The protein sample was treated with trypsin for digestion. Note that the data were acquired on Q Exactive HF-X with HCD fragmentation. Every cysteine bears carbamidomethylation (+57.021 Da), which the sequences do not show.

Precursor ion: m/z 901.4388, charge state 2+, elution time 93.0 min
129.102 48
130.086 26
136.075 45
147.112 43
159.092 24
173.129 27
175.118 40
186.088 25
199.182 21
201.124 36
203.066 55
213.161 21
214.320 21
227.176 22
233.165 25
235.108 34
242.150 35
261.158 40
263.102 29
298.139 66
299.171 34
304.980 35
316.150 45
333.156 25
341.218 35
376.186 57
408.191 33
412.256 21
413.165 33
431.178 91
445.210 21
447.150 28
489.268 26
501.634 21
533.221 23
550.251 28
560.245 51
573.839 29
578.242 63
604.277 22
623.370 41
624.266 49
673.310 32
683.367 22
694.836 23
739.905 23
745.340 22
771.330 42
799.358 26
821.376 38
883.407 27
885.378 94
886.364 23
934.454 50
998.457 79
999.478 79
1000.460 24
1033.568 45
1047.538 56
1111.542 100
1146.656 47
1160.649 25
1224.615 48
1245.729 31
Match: DSIDFILLNFSEM[Oxidation]NK
Confidence: 0.99
Formula: C80H124N18O27S
Precursor error: +1.5 ppm
Backbone bonds with an ion: 12 of 14
Measured neutral mass: 1800.863 Da
Residues the ladder does not order: D1-S2, S11-E12
Peaks accounted for:
y9 1111.542
y7 885.378
b4 431.178
y8 998.457
b3-H2O 298.139
b5 578.242
IDF internal 376.186
b2 203.066
b5-H2O 560.245
y5 624.266
y1-H2O 129.102
y10 1224.615
b3 316.150
y1 147.112
y6 771.330
y2 261.158
y7-CH4SO 821.376
SI internal 201.124
LLN internal 341.218
FS internal 235.108
b4-H2O 413.165
y3 408.191
b6-H2O 673.310
DF internal 263.102
a5 550.251
SI-CO internal 173.129
IDFI internal 489.268
y1-NH3 130.086
IL internal 227.176
IL-CO internal 199.182